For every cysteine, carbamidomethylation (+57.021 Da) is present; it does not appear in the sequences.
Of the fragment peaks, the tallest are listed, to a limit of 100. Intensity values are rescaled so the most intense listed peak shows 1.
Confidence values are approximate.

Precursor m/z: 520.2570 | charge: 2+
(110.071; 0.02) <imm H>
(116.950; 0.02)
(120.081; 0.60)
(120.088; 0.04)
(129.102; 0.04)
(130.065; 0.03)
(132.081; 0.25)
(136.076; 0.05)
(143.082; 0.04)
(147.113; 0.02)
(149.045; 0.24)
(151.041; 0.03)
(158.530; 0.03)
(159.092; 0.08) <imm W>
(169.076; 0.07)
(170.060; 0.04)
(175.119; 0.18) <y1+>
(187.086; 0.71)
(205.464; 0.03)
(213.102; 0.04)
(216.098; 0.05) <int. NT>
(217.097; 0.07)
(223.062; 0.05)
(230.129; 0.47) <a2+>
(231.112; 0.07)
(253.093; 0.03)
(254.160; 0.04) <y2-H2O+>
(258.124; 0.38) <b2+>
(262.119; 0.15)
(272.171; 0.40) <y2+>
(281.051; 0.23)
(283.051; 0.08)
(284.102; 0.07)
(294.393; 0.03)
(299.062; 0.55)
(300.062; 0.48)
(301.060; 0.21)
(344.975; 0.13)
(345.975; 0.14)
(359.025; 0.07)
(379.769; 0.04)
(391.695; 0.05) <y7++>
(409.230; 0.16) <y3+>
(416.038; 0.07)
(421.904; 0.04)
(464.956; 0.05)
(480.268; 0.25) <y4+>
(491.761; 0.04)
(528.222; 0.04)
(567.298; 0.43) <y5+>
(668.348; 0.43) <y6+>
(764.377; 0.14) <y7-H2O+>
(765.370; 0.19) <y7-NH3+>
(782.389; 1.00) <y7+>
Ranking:
1. AWNTSAHPR	99%
Formula: C45H66N16O13
Monoisotopic mass: 1038.4995 Da
Precursor error: -0.1 ppm
Neutral mass: 1038.499 Da
Order not fixed by the main ion series: A1-W2

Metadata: The sample was prepared from Homo sapiens. Ions fragmented via HCD.